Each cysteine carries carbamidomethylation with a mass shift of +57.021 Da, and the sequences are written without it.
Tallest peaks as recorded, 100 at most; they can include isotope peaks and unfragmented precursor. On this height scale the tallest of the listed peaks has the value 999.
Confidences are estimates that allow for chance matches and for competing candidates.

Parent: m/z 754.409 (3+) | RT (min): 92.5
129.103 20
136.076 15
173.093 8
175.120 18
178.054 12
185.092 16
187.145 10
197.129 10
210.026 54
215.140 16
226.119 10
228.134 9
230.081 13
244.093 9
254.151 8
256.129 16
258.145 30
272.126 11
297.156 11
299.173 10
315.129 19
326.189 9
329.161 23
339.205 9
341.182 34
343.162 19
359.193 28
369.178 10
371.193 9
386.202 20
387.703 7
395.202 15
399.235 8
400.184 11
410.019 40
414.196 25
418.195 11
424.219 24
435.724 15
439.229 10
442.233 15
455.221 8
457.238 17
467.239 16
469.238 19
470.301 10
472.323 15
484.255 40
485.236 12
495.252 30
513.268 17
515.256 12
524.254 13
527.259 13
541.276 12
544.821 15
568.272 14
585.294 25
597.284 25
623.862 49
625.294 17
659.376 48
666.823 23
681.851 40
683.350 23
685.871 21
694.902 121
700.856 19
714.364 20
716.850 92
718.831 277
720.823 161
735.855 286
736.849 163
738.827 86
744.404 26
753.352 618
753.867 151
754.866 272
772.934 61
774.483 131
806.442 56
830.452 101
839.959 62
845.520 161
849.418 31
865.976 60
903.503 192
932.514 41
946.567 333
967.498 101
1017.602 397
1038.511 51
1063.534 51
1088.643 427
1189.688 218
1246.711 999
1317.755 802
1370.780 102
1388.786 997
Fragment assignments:
ion	m/z
internal-TA	173.093
y1	175.120
internal-IT-CO	187.145
internal-IT-H2O	197.129
internal-IT	215.140
internal-GVA	228.134
internal-ADG	244.093
b3	258.145
internal-DGV	272.126
internal-GVAA	299.173
internal-AADG	315.129
b4-H2O	341.182
internal-ADGV	343.162
b4	359.193
b5-H2O	442.233
y4	472.323
b6-H2O	513.268
y11++	544.821
y13++	623.862
y14++	659.376
y15++	694.902
y17++	772.934
y7	774.483
y18++	830.452
y8	845.520
y19++	865.976
y9	946.567
y10	1017.602
y11	1088.643
y12	1189.688
y13	1246.711
y14	1317.755
y15-H2O	1370.780
y15	1388.786
Likeliest peptide: SGITTAADGVAAGTAATASSKALLR
Conf.: very high, 99%
Competing matches: none
Modifications: none; Chemical formula: C94H165N29O35; Theoretical neutral mass: 2260.2023 Da; Share of listed intensity explained: 60%; Backbone bonds with an ion: 16 of 24; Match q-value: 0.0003; Species: Chlamydomonas reinhardtii; Measured neutral mass: 2260.205 Da

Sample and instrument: Species of origin: Chlamydomonas reinhardtii. Sample conditions: material: isolated lipid droplets; treatment: nitrogen starvation; genotype: abhd1-1 knockout. The sample was digested using trypsin. Data acquired on Q Exactive HF.